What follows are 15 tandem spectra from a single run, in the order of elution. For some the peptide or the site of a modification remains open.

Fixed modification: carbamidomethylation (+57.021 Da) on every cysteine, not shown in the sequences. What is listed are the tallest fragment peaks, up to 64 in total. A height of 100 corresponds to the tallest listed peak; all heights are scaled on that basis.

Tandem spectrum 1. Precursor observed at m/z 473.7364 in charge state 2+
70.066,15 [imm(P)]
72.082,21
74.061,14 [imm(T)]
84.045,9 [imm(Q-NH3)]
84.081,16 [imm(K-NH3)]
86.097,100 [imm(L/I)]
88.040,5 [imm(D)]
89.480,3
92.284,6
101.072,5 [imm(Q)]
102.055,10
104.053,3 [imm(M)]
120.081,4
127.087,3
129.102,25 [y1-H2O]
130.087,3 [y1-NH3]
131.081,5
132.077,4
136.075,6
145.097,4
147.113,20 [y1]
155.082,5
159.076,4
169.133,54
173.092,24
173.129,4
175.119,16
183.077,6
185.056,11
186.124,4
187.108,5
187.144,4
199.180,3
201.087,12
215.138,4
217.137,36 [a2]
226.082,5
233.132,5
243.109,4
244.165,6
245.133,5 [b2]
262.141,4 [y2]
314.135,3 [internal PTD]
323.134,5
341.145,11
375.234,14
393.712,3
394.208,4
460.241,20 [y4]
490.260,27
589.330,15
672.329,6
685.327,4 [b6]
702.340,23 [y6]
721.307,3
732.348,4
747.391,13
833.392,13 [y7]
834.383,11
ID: LMNQPTDK
Posterior probability: 0.99
Modified residues: none

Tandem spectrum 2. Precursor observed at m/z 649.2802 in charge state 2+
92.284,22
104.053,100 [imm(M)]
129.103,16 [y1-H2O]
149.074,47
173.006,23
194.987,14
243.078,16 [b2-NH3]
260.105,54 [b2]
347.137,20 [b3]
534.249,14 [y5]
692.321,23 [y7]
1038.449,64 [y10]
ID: MQSMQSASDNAK
Posterior probability: 0.90
Modified residues: none

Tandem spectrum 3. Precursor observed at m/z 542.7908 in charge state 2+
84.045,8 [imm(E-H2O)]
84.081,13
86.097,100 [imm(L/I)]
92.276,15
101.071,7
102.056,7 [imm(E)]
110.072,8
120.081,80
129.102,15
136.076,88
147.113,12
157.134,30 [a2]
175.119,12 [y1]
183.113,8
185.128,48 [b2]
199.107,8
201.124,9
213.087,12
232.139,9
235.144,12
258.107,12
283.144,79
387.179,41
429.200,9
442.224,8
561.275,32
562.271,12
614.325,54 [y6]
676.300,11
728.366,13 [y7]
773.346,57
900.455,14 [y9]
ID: LAATNPEAAAR
Posterior probability: 0.90
Modified residues: none

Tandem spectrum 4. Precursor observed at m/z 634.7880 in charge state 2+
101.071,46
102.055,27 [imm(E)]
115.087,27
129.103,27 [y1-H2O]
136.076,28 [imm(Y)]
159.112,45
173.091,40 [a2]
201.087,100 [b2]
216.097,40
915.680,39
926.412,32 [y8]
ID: AEAAESEAAEYK
Posterior probability: 0.60
Not ruled out: something else (0.40)

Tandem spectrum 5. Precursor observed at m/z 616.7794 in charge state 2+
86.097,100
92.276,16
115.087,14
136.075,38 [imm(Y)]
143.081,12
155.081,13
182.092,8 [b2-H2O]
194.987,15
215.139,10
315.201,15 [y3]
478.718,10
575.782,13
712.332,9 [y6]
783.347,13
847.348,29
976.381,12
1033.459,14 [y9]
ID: QAYSASYM[+15.9949]PAK
Posterior probability: 0.90
Modified residues: oxidation on M8

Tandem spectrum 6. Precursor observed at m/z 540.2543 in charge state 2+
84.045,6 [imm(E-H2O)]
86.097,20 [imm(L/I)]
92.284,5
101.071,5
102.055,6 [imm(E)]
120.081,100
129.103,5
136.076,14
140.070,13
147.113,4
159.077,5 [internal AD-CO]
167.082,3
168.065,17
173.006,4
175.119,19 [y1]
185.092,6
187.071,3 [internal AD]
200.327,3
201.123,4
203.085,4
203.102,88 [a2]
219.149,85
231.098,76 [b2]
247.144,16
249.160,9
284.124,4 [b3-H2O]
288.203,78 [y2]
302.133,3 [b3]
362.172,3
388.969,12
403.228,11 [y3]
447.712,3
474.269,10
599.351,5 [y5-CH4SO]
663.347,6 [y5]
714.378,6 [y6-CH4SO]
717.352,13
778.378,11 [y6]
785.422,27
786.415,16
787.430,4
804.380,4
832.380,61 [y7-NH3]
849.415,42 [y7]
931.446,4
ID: TEADM[+15.9949]IDLR
Posterior probability: 0.99
Modified residues: oxidation on M5

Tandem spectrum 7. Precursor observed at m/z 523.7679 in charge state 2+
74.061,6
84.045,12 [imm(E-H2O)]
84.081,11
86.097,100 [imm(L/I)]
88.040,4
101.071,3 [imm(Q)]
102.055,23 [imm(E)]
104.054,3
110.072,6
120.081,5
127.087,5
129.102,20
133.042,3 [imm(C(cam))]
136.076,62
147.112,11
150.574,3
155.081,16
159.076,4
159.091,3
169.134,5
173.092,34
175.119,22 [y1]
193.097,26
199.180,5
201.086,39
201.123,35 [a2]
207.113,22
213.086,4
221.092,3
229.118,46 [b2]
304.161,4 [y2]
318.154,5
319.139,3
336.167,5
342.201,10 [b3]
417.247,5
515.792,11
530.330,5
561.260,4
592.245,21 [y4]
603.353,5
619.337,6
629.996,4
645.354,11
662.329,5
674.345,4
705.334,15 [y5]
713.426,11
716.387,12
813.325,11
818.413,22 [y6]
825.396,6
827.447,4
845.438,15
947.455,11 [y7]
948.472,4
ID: VELLCQER
Posterior probability: 0.99
Modified residues: only the fixed ones

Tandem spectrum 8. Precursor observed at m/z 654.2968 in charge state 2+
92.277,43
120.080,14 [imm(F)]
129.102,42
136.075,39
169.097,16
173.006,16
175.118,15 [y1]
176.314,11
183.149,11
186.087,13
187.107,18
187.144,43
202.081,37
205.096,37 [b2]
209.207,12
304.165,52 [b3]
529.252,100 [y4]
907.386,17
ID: GFVICSDPPCR
Posterior probability: 0.90
Modified residues: only the fixed ones

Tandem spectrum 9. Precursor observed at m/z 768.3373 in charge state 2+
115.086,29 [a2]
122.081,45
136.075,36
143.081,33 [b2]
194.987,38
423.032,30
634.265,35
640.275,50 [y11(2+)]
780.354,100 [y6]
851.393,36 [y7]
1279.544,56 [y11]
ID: AANPDDTAPFEEMK
Posterior probability: 0.90
Modified residues: none

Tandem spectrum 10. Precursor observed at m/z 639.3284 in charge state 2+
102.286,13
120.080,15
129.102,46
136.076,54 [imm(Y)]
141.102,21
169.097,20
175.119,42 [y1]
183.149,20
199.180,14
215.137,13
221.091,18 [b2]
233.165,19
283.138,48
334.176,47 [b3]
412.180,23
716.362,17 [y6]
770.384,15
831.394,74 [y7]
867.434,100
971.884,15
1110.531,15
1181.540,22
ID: YGLIDQGNELR
Posterior probability: 0.99
Modified residues: none

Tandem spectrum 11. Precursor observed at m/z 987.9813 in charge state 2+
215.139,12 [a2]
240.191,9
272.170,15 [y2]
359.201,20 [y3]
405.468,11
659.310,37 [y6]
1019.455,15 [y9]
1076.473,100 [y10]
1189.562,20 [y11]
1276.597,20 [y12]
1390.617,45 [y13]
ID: EILGTANSIGCTVNGESPR
Posterior probability: 0.90
Modified residues: only the fixed ones

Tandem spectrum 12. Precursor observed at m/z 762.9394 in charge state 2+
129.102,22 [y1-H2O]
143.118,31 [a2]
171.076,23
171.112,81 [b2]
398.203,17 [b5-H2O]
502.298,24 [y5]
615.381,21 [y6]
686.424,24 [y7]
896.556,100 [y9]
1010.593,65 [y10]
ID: AVTSGVNPIALNAGIK
Posterior probability: 0.90
Modified residues: none

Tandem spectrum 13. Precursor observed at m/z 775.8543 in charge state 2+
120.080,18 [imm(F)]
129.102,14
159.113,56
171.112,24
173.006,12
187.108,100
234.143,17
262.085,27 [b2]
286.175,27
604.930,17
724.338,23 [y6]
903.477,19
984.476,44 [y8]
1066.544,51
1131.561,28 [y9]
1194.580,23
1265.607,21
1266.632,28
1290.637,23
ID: NM[+15.9949]SAFFLYSNANR
Posterior probability: 0.90
Modified residues: oxidation on M2

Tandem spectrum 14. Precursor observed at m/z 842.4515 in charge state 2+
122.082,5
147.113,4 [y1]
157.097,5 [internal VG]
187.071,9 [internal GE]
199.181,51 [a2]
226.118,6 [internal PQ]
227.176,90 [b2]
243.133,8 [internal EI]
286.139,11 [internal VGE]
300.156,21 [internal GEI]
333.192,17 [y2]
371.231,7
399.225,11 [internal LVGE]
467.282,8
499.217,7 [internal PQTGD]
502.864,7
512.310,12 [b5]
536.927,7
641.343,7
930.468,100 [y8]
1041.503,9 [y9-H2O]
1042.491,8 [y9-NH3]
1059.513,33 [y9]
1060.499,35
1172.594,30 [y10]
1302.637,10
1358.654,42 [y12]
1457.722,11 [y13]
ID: LLVGEIEPQTGDVWK
Posterior probability: 0.99
Modified residues: none

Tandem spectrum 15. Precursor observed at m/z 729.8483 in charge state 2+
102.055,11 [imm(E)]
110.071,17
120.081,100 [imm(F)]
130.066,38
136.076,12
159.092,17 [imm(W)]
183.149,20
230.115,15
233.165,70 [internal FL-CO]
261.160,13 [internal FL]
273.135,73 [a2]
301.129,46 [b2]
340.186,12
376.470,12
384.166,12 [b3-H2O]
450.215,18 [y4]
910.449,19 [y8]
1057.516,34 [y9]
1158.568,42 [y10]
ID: NWTFAEFLSESK
Posterior probability: 0.90
Modified residues: none

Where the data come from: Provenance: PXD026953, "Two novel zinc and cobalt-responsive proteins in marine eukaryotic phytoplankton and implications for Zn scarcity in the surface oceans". Protein cleavage by trypsin. The data come from Q Exactive.